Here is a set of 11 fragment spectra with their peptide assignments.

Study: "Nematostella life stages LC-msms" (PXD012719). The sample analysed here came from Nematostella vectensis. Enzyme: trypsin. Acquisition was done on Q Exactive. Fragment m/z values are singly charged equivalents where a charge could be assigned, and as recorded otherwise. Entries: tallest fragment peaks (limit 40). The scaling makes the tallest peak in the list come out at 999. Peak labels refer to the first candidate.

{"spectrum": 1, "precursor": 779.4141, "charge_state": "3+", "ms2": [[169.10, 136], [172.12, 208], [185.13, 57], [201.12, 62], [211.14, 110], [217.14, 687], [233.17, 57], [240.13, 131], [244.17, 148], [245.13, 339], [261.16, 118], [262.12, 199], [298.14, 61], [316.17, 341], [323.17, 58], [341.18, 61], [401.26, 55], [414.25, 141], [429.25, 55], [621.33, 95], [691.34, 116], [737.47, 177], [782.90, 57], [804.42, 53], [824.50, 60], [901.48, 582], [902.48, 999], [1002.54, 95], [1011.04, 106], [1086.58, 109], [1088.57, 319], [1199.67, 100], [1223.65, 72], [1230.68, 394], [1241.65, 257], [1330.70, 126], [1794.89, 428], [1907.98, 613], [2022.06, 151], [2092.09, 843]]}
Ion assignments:
185.13 IA internal
201.12 LS internal
217.14 a(2)
245.13 b(2)
262.12 FGG internal
316.17 b(3)
401.26 a(4)
429.25 b(4)
782.90 y(13)++
902.48 y(7)
1011.04 y(17)++
1088.57 y(8)
1330.70 y(11)
1794.89 y(15)
1907.98 y(16)
2092.09 y(18)
Likeliest peptide: MIAILTESFGGKWPFWLSPR
Confidence: probable
Not ruled out: -

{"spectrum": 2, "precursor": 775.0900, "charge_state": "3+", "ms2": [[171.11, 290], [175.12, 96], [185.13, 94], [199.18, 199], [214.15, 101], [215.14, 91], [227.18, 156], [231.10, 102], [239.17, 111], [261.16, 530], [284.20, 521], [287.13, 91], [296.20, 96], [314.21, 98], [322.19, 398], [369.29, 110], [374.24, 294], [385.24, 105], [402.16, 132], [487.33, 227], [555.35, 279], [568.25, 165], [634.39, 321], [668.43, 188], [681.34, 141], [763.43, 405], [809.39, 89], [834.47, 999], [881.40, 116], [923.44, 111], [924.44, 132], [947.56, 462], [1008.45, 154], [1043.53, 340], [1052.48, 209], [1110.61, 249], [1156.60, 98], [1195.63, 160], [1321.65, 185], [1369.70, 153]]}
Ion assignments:
171.11 b(2)
185.13 AL internal
199.18 LI-CO internal
215.14 IT internal
227.18 LI internal
261.16 y(2)
284.20 b(3)
287.13 TGQ internal
374.24 y(3)
385.24 LITG internal
402.16 TGQD internal
487.33 y(4)
555.35 b(6)
634.39 y(5)
668.43 b(7)
763.43 y(6)
834.47 y(7)
947.56 y(8)
1110.61 y(9)
1195.63 b(13)-H2O
1369.70 y(12)
Likeliest peptide: VALITGITGQDGSYLAEFLLNK
Confidence: confident
Not ruled out: -

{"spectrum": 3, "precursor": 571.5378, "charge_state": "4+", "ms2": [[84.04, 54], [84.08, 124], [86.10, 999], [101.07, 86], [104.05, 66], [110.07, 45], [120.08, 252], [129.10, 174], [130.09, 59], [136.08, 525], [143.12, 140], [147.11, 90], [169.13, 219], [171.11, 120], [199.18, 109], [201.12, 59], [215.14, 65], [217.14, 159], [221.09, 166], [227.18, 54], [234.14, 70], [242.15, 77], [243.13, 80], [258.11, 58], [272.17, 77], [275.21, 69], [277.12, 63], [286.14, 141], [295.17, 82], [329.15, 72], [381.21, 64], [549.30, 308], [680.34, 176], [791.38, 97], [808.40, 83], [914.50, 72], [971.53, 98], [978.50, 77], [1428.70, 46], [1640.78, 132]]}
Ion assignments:
84.08 imm K-NH3
86.10 imm L/I
104.05 imm M
110.07 imm H
120.08 imm F
129.10 y(1)-H2O
130.09 y(1)-NH3
147.11 y(1)
217.14 a(2)
275.21 y(2)
286.14 GLD internal
680.34 y(19)+++
808.40 y(7)-H2O
1428.70 y(13)
1640.78 y(15)
Likeliest peptide: IMGLDLPDGGHLTHGFMTDKK
Confidence: probable
Not ruled out: -

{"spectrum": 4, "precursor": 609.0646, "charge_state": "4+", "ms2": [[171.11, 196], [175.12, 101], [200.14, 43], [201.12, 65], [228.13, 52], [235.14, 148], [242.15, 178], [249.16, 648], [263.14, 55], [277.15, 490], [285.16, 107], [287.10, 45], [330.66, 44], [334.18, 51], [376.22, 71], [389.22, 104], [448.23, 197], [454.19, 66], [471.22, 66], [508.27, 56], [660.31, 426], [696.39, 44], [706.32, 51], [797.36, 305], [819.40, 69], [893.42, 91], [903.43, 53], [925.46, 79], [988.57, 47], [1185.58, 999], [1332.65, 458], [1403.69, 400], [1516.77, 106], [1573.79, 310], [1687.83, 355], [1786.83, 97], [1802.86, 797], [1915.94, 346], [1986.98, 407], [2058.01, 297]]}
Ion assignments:
171.11 VA internal
175.12 y(1)
235.14 YV-CO internal
242.15 VAA internal
249.16 a(2)
263.14 YV internal
277.15 b(2)
285.16 NGL internal
287.10 DNG internal
330.66 y(5)++
334.18 YVA internal
376.22 b(3)
389.22 PYK internal
448.23 y(3)
660.31 y(5)
797.36 y(6)
893.42 y(15)-NH3++
925.46 y(7)
1185.58 y(9)
1332.65 y(10)
1403.69 y(11)
1516.77 y(12)
1573.79 y(13)
1687.83 y(14)
1802.86 y(15)
1915.94 y(16)
1986.98 y(17)
2058.01 y(18)
Likeliest peptide: IYVAAIDNGLAFPYKHPDSWR
Confidence: confident
Not ruled out: -

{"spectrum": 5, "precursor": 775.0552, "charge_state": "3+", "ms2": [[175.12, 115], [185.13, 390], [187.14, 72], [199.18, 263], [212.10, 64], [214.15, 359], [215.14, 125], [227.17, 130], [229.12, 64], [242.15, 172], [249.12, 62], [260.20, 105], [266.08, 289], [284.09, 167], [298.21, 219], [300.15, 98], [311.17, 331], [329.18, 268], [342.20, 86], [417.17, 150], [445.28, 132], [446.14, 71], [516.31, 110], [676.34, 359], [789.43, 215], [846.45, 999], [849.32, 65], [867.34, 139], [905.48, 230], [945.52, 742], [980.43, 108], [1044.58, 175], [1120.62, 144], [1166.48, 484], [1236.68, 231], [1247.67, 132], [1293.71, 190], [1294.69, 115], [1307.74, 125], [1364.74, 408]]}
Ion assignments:
185.13 IA internal
214.15 QI-CO internal
229.12 DL internal
242.15 QI internal
249.12 TF internal
260.20 y(2)
300.15 IAD internal
445.28 y(4)
516.31 y(5)
676.34 y(6)
789.43 y(7)
846.45 y(8)
849.32 b(8)-H2O
867.34 b(8)
945.52 y(9)
980.43 b(9)
1044.58 y(10)
1166.48 b(11)
Likeliest peptide: SGETEDTFIADLVVGLC[Carbamidomethyl]AGQIK
Confidence: confident
Not ruled out: -

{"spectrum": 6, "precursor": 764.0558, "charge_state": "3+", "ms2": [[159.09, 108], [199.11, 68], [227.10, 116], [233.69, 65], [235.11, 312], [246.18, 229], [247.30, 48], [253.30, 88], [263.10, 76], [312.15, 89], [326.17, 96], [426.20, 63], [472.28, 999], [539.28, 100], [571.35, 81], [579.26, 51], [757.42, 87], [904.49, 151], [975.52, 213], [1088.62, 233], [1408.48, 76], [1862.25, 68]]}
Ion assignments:
159.09 imm W
199.11 PE-CO internal
227.10 PE internal
235.11 a(2)
246.18 y(2)
263.10 b(2)
312.15 PVD internal
326.17 VPE internal
426.20 PVDN internal
472.28 y(4)
539.28 PVDNI internal
571.35 y(5)
757.42 y(6)
904.49 y(7)
975.52 y(8)
1088.62 y(9)
Likeliest peptide: DFQWSPVDNIIAFWVPEVK
Confidence: probable
Not ruled out: -

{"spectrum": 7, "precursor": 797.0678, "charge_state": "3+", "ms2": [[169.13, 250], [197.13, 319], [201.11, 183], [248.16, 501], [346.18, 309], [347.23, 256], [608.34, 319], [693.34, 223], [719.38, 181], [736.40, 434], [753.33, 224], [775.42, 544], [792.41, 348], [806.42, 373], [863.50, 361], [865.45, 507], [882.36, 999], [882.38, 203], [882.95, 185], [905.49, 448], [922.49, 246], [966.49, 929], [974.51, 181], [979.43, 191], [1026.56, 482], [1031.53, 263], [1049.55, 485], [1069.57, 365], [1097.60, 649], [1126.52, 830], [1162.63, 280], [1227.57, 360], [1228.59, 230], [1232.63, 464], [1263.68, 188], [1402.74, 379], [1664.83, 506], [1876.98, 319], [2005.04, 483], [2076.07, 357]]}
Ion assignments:
169.13 a(2)
197.13 b(2)
248.16 y(2)
347.23 y(3)
608.34 y(5)
693.34 PVFYW internal
719.38 y(6)-NH3
736.40 y(6)
792.41 b(6)
806.42 PVFYWL internal
865.45 y(7)
905.49 b(7)
966.49 y(8)
974.51 b(8)-H2O
1031.53 b(9)-H2O
1049.55 b(9)
1126.52 y(9)
1162.63 b(10)
1227.57 y(10)
1263.68 b(11)
Likeliest peptide: VPVFYWLSGLTC[Carbamidomethyl]TEQNFVTK
Confidence: confident
Not ruled out: -

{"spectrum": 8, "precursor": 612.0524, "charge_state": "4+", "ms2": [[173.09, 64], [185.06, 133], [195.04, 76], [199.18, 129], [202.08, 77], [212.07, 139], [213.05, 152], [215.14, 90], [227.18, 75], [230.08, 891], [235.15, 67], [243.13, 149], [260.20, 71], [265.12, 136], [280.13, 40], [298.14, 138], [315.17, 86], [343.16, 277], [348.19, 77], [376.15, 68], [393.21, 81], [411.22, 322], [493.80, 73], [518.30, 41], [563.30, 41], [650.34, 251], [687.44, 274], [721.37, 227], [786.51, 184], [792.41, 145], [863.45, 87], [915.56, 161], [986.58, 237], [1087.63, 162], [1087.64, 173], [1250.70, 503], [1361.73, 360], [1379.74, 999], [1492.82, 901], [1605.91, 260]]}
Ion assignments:
348.19 b(3)
518.30 b(5)
563.30 y(5)
650.34 y(6)
721.37 y(7)
792.41 y(8)
863.45 y(9)
Likeliest peptide: LAYVALDFEQEMATAAASSSLEK
Confidence: probable
Not ruled out: -

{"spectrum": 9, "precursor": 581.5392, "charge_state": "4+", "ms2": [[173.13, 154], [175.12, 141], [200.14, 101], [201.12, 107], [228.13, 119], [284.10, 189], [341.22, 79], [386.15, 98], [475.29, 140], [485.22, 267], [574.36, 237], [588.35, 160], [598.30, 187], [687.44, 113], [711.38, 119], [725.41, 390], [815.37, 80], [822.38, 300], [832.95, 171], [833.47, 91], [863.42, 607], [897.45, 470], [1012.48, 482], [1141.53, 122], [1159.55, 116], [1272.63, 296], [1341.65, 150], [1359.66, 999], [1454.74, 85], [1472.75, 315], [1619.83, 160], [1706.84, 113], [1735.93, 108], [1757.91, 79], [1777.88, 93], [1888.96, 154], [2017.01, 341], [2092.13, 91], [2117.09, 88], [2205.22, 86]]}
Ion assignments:
173.13 LS-CO internal
175.12 y(1)
201.12 LS internal
588.35 y(5)
725.41 y(6)
897.45 y(8)
1012.48 y(9)
1141.53 y(10)-H2O
1159.55 y(10)
1272.63 y(11)
1341.65 y(12)-H2O
1359.66 y(12)
1454.74 y(13)-H2O
1472.75 y(13)
1619.83 y(14)
1706.84 y(15)
1777.88 y(16)
Likeliest peptide: GTTGTQASFLSLFDGDHGKVER
Confidence: confident
Not ruled out: -

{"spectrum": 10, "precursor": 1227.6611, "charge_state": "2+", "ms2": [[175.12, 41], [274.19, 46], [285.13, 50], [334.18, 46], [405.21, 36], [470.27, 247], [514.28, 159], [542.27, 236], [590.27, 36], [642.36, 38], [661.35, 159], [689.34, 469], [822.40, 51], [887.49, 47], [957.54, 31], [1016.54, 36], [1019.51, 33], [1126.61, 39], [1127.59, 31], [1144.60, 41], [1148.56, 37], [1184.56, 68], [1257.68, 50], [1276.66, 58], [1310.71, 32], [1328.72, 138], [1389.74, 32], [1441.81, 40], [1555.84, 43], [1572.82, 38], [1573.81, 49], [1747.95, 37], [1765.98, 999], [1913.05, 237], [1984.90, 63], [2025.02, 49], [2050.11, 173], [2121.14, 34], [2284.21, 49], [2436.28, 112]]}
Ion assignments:
175.12 y(1)
274.19 y(2)
285.13 HF internal
334.18 b(3)
405.21 b(4)
514.28 a(5)
542.27 b(5)
661.35 a(6)
689.34 b(6)
887.49 y(8)
1016.54 y(9)
1126.61 b(10)
1144.60 y(10)
1257.68 y(11)
1328.72 y(12)
1441.81 y(13)
1555.84 y(14)
1765.98 y(16)
1913.05 y(17)
2050.11 y(18)
2121.14 y(19)
2284.21 y(20)
Likeliest peptide: AVYAHFPINIAIQENGTLVEVR
Confidence: confident
Not ruled out: -

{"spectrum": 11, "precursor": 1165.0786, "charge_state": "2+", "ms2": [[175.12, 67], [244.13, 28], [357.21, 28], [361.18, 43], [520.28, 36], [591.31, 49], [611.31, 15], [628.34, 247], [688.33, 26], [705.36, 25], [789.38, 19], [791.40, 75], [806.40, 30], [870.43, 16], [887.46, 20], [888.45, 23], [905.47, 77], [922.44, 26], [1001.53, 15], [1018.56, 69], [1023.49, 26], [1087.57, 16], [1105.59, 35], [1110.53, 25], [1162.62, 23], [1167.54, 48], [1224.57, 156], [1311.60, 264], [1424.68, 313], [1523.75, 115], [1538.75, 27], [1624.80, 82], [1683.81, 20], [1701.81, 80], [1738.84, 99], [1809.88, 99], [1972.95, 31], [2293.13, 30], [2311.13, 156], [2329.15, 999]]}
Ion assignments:
175.12 y(1)
244.13 b(2)
357.21 b(3)
361.18 y(3)
520.28 b(4)
591.31 b(5)
611.31 y(6)-NH3
628.34 y(6)
688.33 b(6)-NH3
705.36 b(6)
789.38 b(7)-NH3
791.40 y(7)
806.40 b(7)
887.46 b(8)-H2O
888.45 b(8)-NH3
905.47 b(8)
922.44 y(8)
1001.53 b(9)-NH3
1018.56 b(9)
1023.49 y(9)
1087.57 b(10)-H2O
1105.59 b(10)
1110.53 y(10)
1167.54 y(11)
1224.57 y(12)
1311.60 y(13)
1424.68 y(14)
1523.75 y(15)
1538.75 b(15)
1624.80 y(16)
1683.81 b(16)-H2O
1701.81 b(16)
1738.84 y(17)
1809.88 y(18)
1972.95 y(19)
2329.15 prec
Likeliest peptide: KDLYANTVLSGGSTMYPGIADR
Confidence: confident
Not ruled out: -